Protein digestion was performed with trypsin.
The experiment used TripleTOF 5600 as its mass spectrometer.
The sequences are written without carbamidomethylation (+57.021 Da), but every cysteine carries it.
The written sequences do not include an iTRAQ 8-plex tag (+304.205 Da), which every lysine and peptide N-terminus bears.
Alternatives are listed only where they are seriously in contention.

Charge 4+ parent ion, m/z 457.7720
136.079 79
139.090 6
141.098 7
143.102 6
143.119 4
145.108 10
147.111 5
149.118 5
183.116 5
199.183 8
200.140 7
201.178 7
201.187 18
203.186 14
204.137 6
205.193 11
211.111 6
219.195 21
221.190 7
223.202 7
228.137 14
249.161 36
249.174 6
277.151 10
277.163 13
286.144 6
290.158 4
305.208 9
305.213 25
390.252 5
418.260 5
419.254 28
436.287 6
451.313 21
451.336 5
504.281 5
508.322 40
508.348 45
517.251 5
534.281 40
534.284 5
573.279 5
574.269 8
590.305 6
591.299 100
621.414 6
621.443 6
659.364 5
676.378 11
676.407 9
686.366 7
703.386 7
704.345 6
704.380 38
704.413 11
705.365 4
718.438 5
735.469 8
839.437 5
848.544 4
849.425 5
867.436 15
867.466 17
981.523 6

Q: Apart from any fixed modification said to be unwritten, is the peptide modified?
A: None.

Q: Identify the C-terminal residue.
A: Lysine, i.e. K.

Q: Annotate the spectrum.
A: cleaved tag = 305.213, b1 = 419.254, y1 = 451.313, internal YIIN = 504.281, y2 = 508.348, b2-NH3 = 517.251, b2 = 534.281, b3-H2O = 573.279, b3-NH3 = 574.269, b3 = 591.299, y3 = 621.414, b4-H2O = 686.366, b4 = 704.380, y4-NH3 = 718.438, y4 = 735.469, y5 = 848.544, b5-H2O = 849.425, b5 = 867.466

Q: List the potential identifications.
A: NDGIYIINLGK
Probability correct: 99%

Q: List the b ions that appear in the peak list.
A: b1, b2, b3, b4 and b5.

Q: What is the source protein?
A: Small ribosomal subunit protein uS2 (Ahy_A02g009213, A0A445EGC9), residues 46 to 56; it is shared, with other genes numbering 11.